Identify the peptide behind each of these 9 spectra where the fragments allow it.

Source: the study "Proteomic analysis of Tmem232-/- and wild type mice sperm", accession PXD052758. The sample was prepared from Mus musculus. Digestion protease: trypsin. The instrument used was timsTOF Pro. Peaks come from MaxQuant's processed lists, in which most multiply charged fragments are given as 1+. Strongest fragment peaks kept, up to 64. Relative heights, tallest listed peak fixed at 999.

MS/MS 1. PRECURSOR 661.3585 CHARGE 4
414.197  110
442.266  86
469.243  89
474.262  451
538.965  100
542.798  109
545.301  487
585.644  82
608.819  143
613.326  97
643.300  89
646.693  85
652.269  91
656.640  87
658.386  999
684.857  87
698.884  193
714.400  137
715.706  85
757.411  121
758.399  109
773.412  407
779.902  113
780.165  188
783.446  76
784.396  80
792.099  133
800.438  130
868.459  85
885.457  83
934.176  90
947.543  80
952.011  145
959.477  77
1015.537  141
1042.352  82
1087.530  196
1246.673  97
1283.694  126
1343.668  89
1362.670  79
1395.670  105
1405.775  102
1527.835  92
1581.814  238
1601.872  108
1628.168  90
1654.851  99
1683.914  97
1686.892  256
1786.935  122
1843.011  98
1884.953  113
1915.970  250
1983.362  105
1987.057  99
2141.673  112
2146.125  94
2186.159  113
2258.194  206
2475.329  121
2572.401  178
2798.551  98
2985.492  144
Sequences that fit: unidentified

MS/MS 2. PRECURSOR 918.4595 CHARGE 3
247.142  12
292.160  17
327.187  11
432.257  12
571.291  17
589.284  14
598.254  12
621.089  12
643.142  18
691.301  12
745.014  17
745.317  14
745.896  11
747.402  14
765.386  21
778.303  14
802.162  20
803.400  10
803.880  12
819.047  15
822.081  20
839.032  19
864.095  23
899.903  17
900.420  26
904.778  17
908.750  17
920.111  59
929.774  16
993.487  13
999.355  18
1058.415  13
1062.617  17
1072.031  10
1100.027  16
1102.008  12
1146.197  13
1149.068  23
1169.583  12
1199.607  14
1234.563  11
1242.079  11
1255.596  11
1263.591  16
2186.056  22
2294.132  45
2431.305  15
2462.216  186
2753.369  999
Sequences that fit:
- YKPAPLATLPSTLDPAEYDVSPETR with a sodium ion in place of a proton (+21.982 Da); the site is not settled [40%]
Fragment assignments: [(589.284, "y5"), (803.400, "y7"), (1263.591, "y11"), (899.903, "y16^2+"), (2294.132, "y21"), (2462.216, "y23"), (292.160, "b2"), (745.896, "b14^2+"), (571.291, "y5-H2O"), (327.187, "b6-NH3^2+"), (2753.369, "p")]

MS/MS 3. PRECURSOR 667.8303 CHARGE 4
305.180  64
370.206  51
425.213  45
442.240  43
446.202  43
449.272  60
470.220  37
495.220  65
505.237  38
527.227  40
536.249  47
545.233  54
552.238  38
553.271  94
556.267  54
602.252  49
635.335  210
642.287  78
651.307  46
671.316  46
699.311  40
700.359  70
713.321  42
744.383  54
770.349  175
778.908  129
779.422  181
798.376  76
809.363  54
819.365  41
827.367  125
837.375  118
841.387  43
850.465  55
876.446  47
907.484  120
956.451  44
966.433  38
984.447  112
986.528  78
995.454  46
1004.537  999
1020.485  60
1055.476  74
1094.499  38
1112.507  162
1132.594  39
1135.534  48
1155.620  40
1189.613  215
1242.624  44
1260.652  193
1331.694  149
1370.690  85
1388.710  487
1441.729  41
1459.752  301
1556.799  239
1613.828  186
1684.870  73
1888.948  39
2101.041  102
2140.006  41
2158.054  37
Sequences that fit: no reliable match

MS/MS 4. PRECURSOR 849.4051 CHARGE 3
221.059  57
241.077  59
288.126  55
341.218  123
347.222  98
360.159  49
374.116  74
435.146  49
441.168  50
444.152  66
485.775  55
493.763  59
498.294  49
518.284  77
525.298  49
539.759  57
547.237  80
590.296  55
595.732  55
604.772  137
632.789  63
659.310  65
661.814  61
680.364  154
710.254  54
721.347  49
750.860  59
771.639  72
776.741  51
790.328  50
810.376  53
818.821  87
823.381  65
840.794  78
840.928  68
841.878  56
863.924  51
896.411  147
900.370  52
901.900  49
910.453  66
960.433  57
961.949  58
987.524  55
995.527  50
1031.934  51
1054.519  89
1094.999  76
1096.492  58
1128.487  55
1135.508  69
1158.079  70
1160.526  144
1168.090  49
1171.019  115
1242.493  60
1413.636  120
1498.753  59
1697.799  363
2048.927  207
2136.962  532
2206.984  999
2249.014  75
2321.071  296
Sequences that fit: no peptide assigned

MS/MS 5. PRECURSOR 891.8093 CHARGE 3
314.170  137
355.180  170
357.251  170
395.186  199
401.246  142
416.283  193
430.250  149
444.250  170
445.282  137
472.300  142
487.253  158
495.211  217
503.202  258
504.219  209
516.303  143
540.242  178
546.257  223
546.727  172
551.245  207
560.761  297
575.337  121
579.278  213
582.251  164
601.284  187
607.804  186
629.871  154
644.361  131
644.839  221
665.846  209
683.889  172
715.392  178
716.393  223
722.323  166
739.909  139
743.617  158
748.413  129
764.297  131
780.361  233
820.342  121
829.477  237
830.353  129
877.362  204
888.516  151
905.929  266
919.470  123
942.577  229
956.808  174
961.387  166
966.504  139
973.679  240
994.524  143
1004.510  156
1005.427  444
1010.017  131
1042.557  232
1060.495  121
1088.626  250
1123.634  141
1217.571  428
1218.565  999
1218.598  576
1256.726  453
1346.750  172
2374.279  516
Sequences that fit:
- NANPSELEQIVLSPAFILAAESLPK plus a sodium ion in place of a proton (+21.982 Da), site not determined [40%]
Fragment assignments: [(357.251, "y3"), (644.361, "y6"), (715.392, "y7"), (1088.626, "y10"), (1256.726, "y12"), (2374.279, "y22"), (877.362, "b8"), (1005.427, "b9"), (1217.571, "b11"), (314.170, "y6-NH3^2+"), (445.282, "internal AFIL")]

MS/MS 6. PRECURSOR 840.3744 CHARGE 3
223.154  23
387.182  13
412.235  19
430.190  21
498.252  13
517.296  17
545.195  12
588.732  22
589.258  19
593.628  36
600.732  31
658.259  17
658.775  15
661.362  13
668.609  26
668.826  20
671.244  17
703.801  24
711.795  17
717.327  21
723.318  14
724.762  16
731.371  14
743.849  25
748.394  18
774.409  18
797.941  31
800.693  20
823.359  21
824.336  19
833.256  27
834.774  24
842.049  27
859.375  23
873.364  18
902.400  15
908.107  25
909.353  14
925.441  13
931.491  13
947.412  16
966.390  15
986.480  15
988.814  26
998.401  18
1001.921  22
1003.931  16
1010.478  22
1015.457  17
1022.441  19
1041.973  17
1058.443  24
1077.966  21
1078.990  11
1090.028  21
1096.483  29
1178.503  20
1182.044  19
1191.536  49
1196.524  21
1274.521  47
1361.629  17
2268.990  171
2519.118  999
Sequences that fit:
- HIDC[Carbamidomethyl]AYVYHN[Deamidated]ENEVGEAIQEK [85%]
Calculated monoisotopic mass: 2518.1071 Da
Fragment assignments: [(517.296, "y4"), (774.409, "y7"), (2268.990, "y19"), (1191.536, "y20^2+"), (859.375, "b7"), (430.190, "b7^2+"), (1022.441, "b8"), (1274.521, "b10"), (873.364, "b14^2+"), (966.390, "b16^2+"), (1001.921, "b17^2+"), (1058.443, "b18^2+"), (387.182, "y3-NH3"), (1178.503, "b20-NH3^2+"), (223.154, "a2"), (2519.118, "p"), (545.195, "internal YHN[Deamidated]E")]

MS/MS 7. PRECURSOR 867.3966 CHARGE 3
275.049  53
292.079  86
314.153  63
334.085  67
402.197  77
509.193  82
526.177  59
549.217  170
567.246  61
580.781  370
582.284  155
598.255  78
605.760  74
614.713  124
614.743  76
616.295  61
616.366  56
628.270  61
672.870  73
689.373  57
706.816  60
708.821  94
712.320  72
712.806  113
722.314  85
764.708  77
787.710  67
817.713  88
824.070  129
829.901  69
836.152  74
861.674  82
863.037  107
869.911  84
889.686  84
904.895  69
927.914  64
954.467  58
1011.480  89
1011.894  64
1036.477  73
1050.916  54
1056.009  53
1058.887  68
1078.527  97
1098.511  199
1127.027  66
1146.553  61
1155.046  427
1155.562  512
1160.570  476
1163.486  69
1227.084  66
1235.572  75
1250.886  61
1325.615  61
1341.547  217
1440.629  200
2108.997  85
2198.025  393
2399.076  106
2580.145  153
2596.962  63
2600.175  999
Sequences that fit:
- MC[Carbamidomethyl]LSSN[Deamidated]GEHPNLVPC[Carbamidomethyl]DATDLLQK [55%]
- MC[Carbamidomethyl]LSSNGEHPN[Deamidated]LVPC[Carbamidomethyl]DATDLLQK [30%]
Fragment assignments for the first candidate: [(616.366, "y5"), (1160.570, "y10"), (580.781, "y10^2+"), (1011.480, "y18^2+"), (2108.997, "y19"), (1098.511, "y20^2+"), (1155.046, "y21^2+"), (292.079, "b2"), (509.193, "b9^2+"), (614.743, "b11^2+"), (1341.547, "b12"), (1440.629, "b13"), (1146.553, "y21-NH3^2+"), (2600.175, "p")]

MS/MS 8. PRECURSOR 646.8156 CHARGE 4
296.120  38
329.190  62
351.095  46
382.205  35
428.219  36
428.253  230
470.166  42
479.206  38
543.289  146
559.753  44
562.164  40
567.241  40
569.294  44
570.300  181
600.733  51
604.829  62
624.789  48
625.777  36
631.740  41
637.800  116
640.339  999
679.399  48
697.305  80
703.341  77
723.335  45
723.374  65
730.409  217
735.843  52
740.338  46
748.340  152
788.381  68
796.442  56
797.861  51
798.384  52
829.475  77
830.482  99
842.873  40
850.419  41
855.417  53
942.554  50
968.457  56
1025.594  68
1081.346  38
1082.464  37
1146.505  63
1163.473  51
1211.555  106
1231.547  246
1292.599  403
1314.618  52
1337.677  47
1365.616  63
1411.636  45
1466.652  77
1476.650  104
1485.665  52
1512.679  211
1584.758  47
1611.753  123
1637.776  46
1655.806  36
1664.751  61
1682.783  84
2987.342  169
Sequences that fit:
- KTHIQDN[Deamidated]HDGTYTVAYVPDVPGR [75%]
- KTHIQ[Deamidated]DNHDGTYTVAYVPDVPGR [5%]
Fragment assignments for the first candidate: [(329.190, "y3"), (428.253, "y4"), (543.289, "y5"), (640.339, "y6"), (723.374, "b6"), (624.789, "b11^2+"), (1411.636, "b12"), (1512.679, "b13"), (1611.753, "b14"), (1682.783, "b15"), (1231.547, "b11-NH3"), (697.305, "b12-H2O^2+"), (748.340, "b13-NH3^2+"), (797.861, "b14-NH3^2+"), (1664.751, "b15-H2O")]

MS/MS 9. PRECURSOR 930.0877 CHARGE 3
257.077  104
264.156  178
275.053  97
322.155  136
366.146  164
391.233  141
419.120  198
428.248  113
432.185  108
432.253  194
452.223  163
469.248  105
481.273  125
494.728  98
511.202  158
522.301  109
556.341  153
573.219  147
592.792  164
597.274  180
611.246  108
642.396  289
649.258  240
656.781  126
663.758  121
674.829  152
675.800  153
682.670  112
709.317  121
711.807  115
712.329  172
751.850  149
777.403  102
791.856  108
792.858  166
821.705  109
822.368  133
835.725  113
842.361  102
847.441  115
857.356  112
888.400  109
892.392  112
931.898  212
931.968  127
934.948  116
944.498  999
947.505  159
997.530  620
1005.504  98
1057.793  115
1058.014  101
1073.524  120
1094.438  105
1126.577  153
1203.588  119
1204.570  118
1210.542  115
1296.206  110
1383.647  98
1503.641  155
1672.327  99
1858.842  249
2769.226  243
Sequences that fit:
- SSC[Carbamidomethyl]TGYIAHDISM[Oxidation]FQEPAYSLHTR as its M+1 isotope [60%]
Fragment assignments: [(847.441, "y7"), (944.498, "y8"), (1073.524, "y9"), (674.829, "y11^2+"), (791.856, "y13^2+"), (592.792, "y10-NH3^2+"), (1058.014, "y18-NH3^2+")]